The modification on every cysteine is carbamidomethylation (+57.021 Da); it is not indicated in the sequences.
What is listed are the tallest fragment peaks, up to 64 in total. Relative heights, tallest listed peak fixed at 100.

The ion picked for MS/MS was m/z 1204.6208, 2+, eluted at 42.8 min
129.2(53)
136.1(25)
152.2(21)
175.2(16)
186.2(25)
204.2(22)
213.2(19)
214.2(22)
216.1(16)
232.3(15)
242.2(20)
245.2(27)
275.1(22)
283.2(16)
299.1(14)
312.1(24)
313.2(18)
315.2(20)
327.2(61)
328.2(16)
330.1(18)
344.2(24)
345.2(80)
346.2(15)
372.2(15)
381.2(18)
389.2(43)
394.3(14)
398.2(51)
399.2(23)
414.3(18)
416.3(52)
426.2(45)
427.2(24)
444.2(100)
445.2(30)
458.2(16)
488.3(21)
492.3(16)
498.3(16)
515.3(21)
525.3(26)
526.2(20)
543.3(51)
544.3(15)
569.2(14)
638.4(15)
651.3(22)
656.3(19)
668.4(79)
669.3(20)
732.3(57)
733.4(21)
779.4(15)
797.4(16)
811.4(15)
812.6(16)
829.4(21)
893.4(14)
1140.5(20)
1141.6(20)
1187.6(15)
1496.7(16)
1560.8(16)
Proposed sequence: ETNVVLKPGM[Oxidation]TFTIEPM[Oxidation]VNAGK (high)
Modified residues: oxidation on M10 and oxidation on M17
Chemical formula: C105H174N26O34S2
Monoisotopic mass: 2407.2127 Da
Explained intensity: 47%
Bonds covered: 9 of 21
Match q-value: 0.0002
From protein: Methionine aminopeptidase (map, P0AE20)
Protein positions: 190-211
Protein's organism: Escherichia coli
Precursor neutral mass: 2407.227 Da
Assignments: 204.2 -> y2+; 275.1 -> y3+; 389.2 -> y4+; 488.3 -> y5+; 732.3 -> y7+; 345.2 -> b3+; 444.2 -> b4+; 543.3 -> b5+; 656.3 -> b6+; 129.2 -> y1-H2O+; 372.2 -> y4-NH3+; 213.2 -> b2-H2O+; 327.2 -> b3-H2O+; 426.2 -> b4-H2O+; 525.3 -> b5-H2O+; 638.4 -> b6-H2O+; 416.3 -> a4+; 515.3 -> a5+; 445.2 -> b4+ M+1; 544.3 -> b5+ M+1; 733.4 -> y7+ M+1

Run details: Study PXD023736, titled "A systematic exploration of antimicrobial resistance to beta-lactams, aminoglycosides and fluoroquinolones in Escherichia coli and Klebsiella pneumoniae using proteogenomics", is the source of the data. Origin (species): Escherichia coli. Experimental condition: material: cell pellet; medium: Mueller-Hinton II broth; time: overnight culture. Peptides were produced with trypsin as the protease. How were the spectra acquired? On Orbitrap Fusion Lumos, using HCD. Fragments were measured at unit resolution, so match them within 0.5 m/z.